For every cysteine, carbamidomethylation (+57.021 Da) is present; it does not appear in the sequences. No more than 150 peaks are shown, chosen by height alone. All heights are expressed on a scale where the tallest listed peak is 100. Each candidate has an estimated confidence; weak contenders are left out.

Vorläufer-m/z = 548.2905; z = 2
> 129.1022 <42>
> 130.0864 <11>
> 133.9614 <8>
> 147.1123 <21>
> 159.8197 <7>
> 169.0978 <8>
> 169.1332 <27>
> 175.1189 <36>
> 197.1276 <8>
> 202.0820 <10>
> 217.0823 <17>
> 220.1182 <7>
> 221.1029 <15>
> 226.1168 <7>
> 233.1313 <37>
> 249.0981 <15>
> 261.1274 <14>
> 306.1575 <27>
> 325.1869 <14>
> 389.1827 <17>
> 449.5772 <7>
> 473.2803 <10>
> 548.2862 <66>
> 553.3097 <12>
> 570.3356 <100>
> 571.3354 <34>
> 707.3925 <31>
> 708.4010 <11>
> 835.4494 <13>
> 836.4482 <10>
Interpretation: M[+15.9949]IQHPAVQR - 0.99
Molecular formula: C46H78N16O13S; Calculated monoisotopic mass: 1094.5655 Da; Backbone bonds with an ion: 5 of 8; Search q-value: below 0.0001; Measured neutral mass: 1094.566 Da; Order taken from the database: M1-I2, A6-Q8
Annotation: y1 = 175.12, y4 = 473.28, y5 = 570.34, y6 = 707.39, y7 = 835.45, b2 = 261.13, b3 = 389.18, y5-17 = 553.31, b2-64 = 197.13, b3-64 = 325.19, a2 = 233.13, precursor^2 = 548.29, internal PA = 169.10, internal HPA = 306.16, y5 isotope = 571.34, y6 isotope = 708.40, y7 isotope = 836.45

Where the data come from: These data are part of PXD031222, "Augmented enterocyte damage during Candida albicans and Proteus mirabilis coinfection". Organisms in this study: Candida albicans and Proteus mirabilis HI4320. Conditions of this sample: strain: HI4320; medium: KBM cell culture medium; treatment: none (unconditioned medium); time: 5 h. Digestion: trypsin. What were the spectra measured on? Q Exactive HF.